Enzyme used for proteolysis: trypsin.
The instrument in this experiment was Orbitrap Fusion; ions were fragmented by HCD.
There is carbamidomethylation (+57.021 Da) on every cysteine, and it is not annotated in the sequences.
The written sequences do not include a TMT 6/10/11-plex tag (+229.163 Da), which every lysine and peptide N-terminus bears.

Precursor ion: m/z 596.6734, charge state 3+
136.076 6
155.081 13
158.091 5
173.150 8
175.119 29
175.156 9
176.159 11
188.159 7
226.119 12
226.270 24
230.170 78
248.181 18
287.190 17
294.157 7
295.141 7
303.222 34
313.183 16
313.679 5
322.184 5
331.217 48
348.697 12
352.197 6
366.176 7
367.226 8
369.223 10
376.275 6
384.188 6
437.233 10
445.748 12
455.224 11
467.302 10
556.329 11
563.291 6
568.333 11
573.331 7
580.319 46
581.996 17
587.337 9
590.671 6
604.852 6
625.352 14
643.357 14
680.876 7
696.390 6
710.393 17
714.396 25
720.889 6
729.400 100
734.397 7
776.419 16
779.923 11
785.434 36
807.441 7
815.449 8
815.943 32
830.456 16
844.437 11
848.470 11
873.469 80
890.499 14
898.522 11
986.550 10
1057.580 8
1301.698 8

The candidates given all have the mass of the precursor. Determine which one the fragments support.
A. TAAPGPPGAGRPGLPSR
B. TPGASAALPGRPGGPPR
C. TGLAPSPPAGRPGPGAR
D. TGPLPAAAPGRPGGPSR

Result: B, TPGASAALPGRPGGPPR.

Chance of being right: 99%
Fragment annotation: 155.081: internal PG, 158.091: y1-NH3, 175.119: y1, 226.119: internal PGA, 230.170: intact tag, 303.222: a1, 331.217: b1, 352.197: y3-NH3, 369.223: y3, 384.188: internal PGASA, 437.233: y9-NH3++, 445.748: y9++, 455.224: internal PGASAA, 556.329: b4, 563.291: y6-NH3, 573.331: y12++, 580.319: y6, 590.671: p-H2O+++, 604.852: b11++, 625.352: b5-H2O, 643.357: b5, 680.876: y15++, 696.390: b6-H2O, 710.393: b14++, 714.396: b6, 720.889: y16-NH3++, 729.400: y16++, 776.419: y8-NH3, 785.434: b7, 807.441: b16++, 873.469: y9-NH3, 890.499: y9, 898.522: b8, 986.550: y10-NH3, 1057.580: y11-NH3